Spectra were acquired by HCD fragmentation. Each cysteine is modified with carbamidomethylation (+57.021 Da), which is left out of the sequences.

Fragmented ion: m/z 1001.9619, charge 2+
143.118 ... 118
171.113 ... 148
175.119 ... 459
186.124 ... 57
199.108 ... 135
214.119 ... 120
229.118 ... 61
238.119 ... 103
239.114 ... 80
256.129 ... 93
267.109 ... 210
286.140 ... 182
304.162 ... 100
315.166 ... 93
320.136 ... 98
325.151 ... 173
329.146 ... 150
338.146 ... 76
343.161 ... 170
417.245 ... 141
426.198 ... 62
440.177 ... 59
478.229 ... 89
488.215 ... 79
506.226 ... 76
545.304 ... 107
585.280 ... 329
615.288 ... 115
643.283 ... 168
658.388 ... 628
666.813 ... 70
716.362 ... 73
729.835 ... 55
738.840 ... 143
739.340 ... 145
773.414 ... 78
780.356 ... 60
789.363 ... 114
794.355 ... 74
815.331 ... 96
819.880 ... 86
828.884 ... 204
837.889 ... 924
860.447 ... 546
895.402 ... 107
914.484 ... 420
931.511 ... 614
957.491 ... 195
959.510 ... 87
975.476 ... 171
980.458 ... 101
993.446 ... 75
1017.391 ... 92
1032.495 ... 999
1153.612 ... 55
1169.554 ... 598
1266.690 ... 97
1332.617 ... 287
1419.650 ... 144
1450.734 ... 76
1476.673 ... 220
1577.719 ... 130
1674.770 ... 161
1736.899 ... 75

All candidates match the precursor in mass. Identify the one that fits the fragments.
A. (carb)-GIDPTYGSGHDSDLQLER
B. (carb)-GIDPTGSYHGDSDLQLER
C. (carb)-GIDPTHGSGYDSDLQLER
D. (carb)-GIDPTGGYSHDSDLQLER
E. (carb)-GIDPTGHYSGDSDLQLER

Which one? B, (carb)-GIDPTGSYHGDSDLQLER. b and y ions matched: 20 for A, 24 for B, 18 for C, 19 for D and 20 for E.

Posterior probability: 99%
Peak labels: internal-PT-CO = 171.113, y1 = 175.119, a2 = 186.124, internal-PT = 199.108, b2 = 214.119, internal-ID = 229.118, internal-PTG-H2O = 238.119, internal-PTG = 256.129, y2 = 304.162, b3 = 329.146, internal-PTGS = 343.161, y3 = 417.245, b4 = 426.198, internal-PTGSY = 506.226, y4 = 545.304, y10++ = 585.280, internal-PTGSYH = 643.283, y5 = 658.388, y11++ = 666.813, y13-H2O++ = 729.835, y13++ = 738.840, y13++ M+1 = 739.340, y6 = 773.414, y14-H2O++ = 780.356, y14++ = 789.363, y15-H2O++ = 828.884, y15++ = 837.889, y7 = 860.447, y16++ = 895.402, y8 = 975.476, precursor-NH3++ = 993.446, y9 = 1032.495, y10 = 1169.554, y11 = 1332.617, y12 = 1419.650, y13 = 1476.673, y14 = 1577.719, y15 = 1674.770